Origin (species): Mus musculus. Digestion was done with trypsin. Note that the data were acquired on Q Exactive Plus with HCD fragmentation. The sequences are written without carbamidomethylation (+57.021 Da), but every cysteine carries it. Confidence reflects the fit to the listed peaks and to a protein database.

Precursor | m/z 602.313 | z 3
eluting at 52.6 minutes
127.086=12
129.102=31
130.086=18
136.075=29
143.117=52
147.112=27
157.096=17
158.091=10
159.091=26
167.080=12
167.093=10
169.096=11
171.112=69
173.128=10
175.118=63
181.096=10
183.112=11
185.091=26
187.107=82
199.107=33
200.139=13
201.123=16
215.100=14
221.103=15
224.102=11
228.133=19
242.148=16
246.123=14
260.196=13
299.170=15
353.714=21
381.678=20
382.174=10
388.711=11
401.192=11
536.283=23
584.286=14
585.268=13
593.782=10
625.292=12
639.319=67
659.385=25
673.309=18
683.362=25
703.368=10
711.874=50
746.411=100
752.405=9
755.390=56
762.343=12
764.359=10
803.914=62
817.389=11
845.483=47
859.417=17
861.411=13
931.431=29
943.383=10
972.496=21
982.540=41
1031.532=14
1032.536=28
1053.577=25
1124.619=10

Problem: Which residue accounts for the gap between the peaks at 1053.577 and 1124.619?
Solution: Taking the difference yields 71.042, in agreement with alanine (A), residue mass 71.037.

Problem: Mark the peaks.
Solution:
m/z 175.118: y1 +R
m/z 659.385: y6
m/z 746.411: y7 +S
m/z 845.483: y8 +V
m/z 982.540: y9 +H
m/z 1053.577: y10 +A
m/z 1124.619: y11 +A
m/z 683.362: y14++ +PSG
m/z 711.874: y15++ +G
m/z 755.390: y16++ +S
m/z 803.914: y17++ +P
m/z 536.283: y17+++
m/z 199.107: b2 +PT
m/z 158.091: y1-NH3
m/z 703.368: y15-NH3++
m/z 181.096: b2-H2O
m/z 171.112: a2
m/z 157.096: internal-PS-CO
m/z 167.080: internal-PS-H2O
m/z 169.096: internal-VS-H2O
m/z 185.091: internal-PS
m/z 187.107: internal-VS
m/z 242.148: internal-QI

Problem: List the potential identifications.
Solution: PTPSGPSGAAHVSGSQIVR
Match confidence: 0.99
Other candidates: none in contention